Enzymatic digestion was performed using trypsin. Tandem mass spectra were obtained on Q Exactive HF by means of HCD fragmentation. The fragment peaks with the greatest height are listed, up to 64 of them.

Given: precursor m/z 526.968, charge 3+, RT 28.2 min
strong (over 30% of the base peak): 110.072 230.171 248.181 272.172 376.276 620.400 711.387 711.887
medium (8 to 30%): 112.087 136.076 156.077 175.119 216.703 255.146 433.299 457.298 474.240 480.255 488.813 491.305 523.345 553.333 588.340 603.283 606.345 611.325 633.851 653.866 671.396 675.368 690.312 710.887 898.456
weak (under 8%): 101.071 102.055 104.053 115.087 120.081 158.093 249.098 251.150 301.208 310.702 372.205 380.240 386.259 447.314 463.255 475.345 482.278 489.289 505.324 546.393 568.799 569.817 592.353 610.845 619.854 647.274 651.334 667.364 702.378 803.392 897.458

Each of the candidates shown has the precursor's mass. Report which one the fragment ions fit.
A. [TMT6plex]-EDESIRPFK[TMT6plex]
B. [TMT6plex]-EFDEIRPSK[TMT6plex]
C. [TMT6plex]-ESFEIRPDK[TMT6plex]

A
Matched b and y fragment ions: 12 for A, 2 for B and 3 for C.

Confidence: 0.99
Peak annotations:
y1: 376.276
y2: 523.345
y3: 620.400
y3^2: 310.702
y6^2: 488.813
y7^2: 553.333
y8^2: 610.845
b2: 474.240
b3: 603.283
b4: 690.312
b5: 803.392
b6^2: 480.255
y4-NH3^2: 380.240
E immonium: 102.055
R-NH3 immonium: 112.087
F immonium: 120.081
cleaved tag: 230.171